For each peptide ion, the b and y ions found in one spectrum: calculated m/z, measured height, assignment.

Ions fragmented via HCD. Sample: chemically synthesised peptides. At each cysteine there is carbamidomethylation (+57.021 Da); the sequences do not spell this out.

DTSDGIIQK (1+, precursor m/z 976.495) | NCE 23
275.1714 46 y2
388.2554 80 y3
476.1623 18 b5
558.3610 100 y5
589.2464 64 b6
673.3879 16 y6
702.3304 46 b7
760.4199 15 y7
830.3890 28 b8
861.4677 35 y8

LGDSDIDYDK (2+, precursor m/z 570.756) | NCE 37
147.1128 38 y1
171.1128 46 b2
262.1397 72 y2
286.1397 22 b3
373.1718 3 b4
425.2031 100 y3
488.1987 18 b5
540.2300 90 y4
653.3141 50 y5
768.3410 23 y6
855.3730 38 y7
970.4000 29 y8
1027.4215 78 y9

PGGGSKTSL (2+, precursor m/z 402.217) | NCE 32
132.1019 30 y1
155.0815 44 b2
212.1030 14 b3
219.1339 39 y2
269.1244 10 b4
293.1532 8 b7 2+
320.1816 5 y3
336.6692 10 b8 2+
356.1565 17 b5
448.2766 16 y4
484.2514 22 b6
535.3086 7 y5
592.3301 7 y6
649.3515 19 y7
672.3311 5 b8
706.3730 100 y8

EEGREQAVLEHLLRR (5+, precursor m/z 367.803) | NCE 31
175.1190 20 y1
232.1539 2 y5 3+
279.1977 5 y4 2+
312.8628 5 y7 3+
345.8856 1 y8 3+
347.7272 42 y5 2+
412.2485 44 y6 2+
444.3041 3 y3
468.7905 100 y7 2+
518.3247 24 y8 2+
553.8433 8 y9 2+
557.3882 4 y4
694.4471 1 y5

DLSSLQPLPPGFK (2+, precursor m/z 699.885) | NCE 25
147.1128 13 y1
229.1183 13 b2
316.1503 9 b3
403.1823 4 b4
448.2554 7 y4
516.2664 13 b5
545.3082 57 y5
585.8295 7 y11 2+
642.3715 4 y12 2+
644.3250 33 b6
658.3923 2 y6
755.4450 100 y7
854.4618 15 b8
883.5036 20 y8
951.5146 2 b9
996.5877 7 y9
1083.6198 7 y10
1170.6517 7 y11

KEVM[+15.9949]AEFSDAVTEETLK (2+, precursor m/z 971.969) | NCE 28
147.1128 24 y1
258.1448 7 b2
260.1969 23 y2
357.2133 39 b3
361.2445 37 y3
490.2871 30 y4
504.2487 11 b4
575.2858 24 b5
619.3297 10 y5
704.3284 48 b6
720.3774 63 y6
791.8507 10 b14 2+
819.4458 8 y7
843.4006 10 y15 2+
851.3968 49 b7
890.4829 68 y8
907.9219 7 y16 2+
938.4288 24 b8
1005.5099 24 y9
1053.4557 28 b9
1092.5419 66 y10
1124.4928 10 b10
1223.5613 44 b11
1239.6104 100 y11
1324.6089 10 b12
1368.6530 38 y12
1439.6901 44 y13
1586.7255 7 y14